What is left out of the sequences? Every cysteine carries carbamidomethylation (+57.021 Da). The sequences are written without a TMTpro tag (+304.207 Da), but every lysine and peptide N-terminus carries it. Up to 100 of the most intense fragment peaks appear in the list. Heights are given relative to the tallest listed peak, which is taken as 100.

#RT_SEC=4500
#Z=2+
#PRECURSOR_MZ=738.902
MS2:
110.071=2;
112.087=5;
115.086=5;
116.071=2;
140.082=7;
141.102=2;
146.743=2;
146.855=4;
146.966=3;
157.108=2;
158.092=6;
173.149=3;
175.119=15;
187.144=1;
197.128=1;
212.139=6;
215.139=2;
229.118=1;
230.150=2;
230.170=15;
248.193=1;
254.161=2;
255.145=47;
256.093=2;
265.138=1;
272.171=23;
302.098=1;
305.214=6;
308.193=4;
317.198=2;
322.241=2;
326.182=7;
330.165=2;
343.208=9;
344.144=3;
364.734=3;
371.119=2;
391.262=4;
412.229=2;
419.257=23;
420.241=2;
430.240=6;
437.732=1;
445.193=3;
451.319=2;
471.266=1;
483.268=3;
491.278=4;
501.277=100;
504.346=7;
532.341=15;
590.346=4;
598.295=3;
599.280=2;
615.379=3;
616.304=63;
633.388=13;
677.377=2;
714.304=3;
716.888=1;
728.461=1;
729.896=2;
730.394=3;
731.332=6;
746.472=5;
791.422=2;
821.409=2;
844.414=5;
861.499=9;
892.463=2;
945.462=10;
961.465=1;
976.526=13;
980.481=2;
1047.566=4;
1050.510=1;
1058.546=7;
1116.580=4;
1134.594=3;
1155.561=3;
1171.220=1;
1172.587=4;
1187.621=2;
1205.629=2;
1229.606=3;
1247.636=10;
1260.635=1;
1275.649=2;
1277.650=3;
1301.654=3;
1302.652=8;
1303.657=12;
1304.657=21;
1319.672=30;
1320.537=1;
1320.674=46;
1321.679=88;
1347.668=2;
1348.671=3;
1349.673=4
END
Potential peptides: {"NITLDDASAPR": "99%"}
Modifications: only the fixed ones
Calculated monoisotopic mass: 1475.7905 Da
Share of listed intensity explained: 57%
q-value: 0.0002
Protein match: Cold shock domain-containing protein E1 (CSDE1, O75534)
Measured neutral mass: 1475.789 Da
Matched peaks:
112.087  imm R-NH3
157.108  y(1)-H2O
158.092  y(1)-NH3
175.119  y(1)
187.144  int IT-CO
197.128  int IT-H2O
215.139  int IT
229.118  int LD
254.161  y(2)-H2O
255.145  y(2)-NH3
272.171  y(2)
302.098  int DDA
305.214  intact tag
326.182  y(3)-NH3
330.165  int TLD
343.208  y(3)
344.144  int LDD
391.262  a(1)
412.229  y(4)-H2O
419.257  b(1)
430.240  y(4)
445.193  int TLDD
483.268  y(5)-H2O
501.277  y(5)
504.346  a(2)
532.341  b(2)
598.295  y(6)-H2O
599.280  y(6)-NH3
615.379  b(3)-H2O
616.304  y(6)
633.388  b(3)
714.304  y(7)-NH3
728.461  b(4)-H2O
729.896  p-H2O 2+
730.394  p-NH3 2+
731.332  y(7)
746.472  b(4)
844.414  y(8)
861.499  b(5)
945.462  y(9)
976.526  b(6)
1047.566  b(7)
1058.546  y(10)
1116.580  b(8)-H2O
1134.594  b(8)
1187.621  b(9)-H2O
1205.629  b(9)

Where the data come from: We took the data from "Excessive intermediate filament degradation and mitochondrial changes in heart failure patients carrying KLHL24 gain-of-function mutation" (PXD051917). Sample origin: Homo sapiens. For digestion, trypsin was used. Mass spectrometer: Orbitrap Exploris 480. Fragmentation method: HCD.